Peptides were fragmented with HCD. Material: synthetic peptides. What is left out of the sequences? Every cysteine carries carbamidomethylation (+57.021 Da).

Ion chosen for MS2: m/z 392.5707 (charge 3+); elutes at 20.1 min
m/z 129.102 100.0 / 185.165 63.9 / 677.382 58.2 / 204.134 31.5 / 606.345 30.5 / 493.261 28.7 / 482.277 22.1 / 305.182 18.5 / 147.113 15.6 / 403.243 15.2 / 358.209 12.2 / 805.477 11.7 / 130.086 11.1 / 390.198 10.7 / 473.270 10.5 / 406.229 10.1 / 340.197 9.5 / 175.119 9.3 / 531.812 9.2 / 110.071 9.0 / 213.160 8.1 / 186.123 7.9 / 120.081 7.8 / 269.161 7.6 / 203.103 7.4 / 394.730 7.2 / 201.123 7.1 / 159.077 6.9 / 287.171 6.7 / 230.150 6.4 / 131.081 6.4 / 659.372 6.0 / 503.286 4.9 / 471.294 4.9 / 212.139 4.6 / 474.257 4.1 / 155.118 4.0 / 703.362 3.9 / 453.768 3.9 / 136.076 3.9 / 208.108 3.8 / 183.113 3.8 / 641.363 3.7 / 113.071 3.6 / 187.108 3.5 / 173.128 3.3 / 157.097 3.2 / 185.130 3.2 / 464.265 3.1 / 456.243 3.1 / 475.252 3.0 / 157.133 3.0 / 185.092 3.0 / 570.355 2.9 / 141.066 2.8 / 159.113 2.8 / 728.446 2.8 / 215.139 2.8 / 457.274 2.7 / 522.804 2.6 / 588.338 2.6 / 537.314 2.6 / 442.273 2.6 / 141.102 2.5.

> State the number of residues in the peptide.
Peptide length = 12 residues.

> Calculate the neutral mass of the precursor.
1174.690 Da [(m/z − 1.00728) × 3].

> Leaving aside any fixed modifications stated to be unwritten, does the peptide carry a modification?
None.

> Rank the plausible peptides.
1. LVGTKALSTTGK [0.99]

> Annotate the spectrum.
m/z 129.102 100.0 y(1)-H2O / 185.165 63.9 a(2) / 677.382 58.2 y(7) / 204.134 31.5 y(2) / 606.345 30.5 y(6) / 493.261 28.7 y(5) / 482.277 22.1 y(10)^2 / 305.182 18.5 y(3) / 147.113 15.6 y(1) / 403.243 15.2 y(8)^2 / 358.209 12.2 int. GTKA / 805.477 11.7 y(8) / 130.086 11.1 y(1)-NH3 / 390.198 10.7 ? / 473.270 10.5 y(10)-H2O^2 / 406.229 10.1 y(4) / 340.197 9.5 ? / 175.119 9.3 ? / 531.812 9.2 y(11)^2 / 110.071 9.0 ? / 213.160 8.1 b(2) / 186.123 7.9 y(2)-H2O / 120.081 7.8 ? / 269.161 7.6 ? / 203.103 7.4 int. TT / 394.730 7.2 y(8)-NH3^2 / 201.123 7.1 int. LS / 159.077 6.9 int. GT / 287.171 6.7 y(3)-H2O / 230.150 6.4 int. TK / 131.081 6.4 int. GT-CO / 659.372 6.0 y(7)-H2O / 503.286 4.9 ? / 471.294 4.9 ? / 212.139 4.6 int. TK-H2O / 474.257 4.1 ? / 155.118 4.0 ? / 703.362 3.9 ? / 453.768 3.9 y(9)^2 / 136.076 3.9 ? / 208.108 3.8 ? / 183.113 3.8 int. LS-H2O / 641.363 3.7 ? / 113.071 3.6 ? / 187.108 3.5 y(2)-NH3 / 173.128 3.3 int. LS-CO / 157.097 3.2 int. VG / 185.130 3.2 int. AL / 464.265 3.1 ? / 456.243 3.1 ? / 475.252 3.0 y(5)-H2O / 157.133 3.0 int. AL-CO / 185.092 3.0 int. TT-H2O / 570.355 2.9 b(6) / 141.066 2.8 int. GT-H2O / 159.113 2.8 ? / 728.446 2.8 ? / 215.139 2.8 ? / 457.274 2.7 ? / 522.804 2.6 y(11)-H2O^2 / 588.338 2.6 y(6)-H2O / 537.314 2.6 ? / 442.273 2.6 ? / 141.102 2.5 ?.

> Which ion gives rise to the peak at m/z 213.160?
The annotation at m/z 213.160 is b(2), which stands for the first 2 residues (LV), charge 1+.

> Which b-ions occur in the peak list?
b2 and b6.

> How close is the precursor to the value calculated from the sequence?
The m/z should be 392.5713 in theory, so the error is -1.6 ppm.